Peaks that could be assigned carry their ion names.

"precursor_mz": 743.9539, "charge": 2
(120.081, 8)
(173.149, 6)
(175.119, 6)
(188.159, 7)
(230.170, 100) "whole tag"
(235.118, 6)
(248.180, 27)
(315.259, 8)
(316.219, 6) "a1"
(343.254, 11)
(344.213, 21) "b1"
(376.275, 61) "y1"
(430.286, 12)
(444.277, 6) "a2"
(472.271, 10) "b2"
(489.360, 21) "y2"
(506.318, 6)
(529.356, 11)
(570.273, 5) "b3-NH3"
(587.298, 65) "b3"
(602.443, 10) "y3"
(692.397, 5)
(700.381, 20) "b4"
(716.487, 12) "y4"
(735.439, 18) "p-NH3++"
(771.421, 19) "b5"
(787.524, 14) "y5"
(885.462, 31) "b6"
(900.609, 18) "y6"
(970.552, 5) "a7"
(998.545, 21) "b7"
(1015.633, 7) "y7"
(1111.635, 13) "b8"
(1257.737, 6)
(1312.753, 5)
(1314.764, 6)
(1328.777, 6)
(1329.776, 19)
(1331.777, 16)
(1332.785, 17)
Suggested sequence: [TMT6plex]-NQDLANLIK[TMT6plex] 0.99
Modifications: a TMT 6/10/11-plex tag on the N-terminus and a TMT 6/10/11-plex tag on K9
Calculated monoisotopic mass: 1485.8921 Da
Precursor mass error: +0.8 ppm
Cleavages seen: 8 of 8
Protein: Sciellin (SCEL, O95171)
Protein's organism: Homo sapiens
Neutral mass: 1485.893 Da
Stretches of unproven order: none

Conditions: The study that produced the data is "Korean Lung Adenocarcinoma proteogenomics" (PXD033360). Sample source (organism): Homo sapiens. Protease for the digest: trypsin. Acquired on Q Exactive with HCD.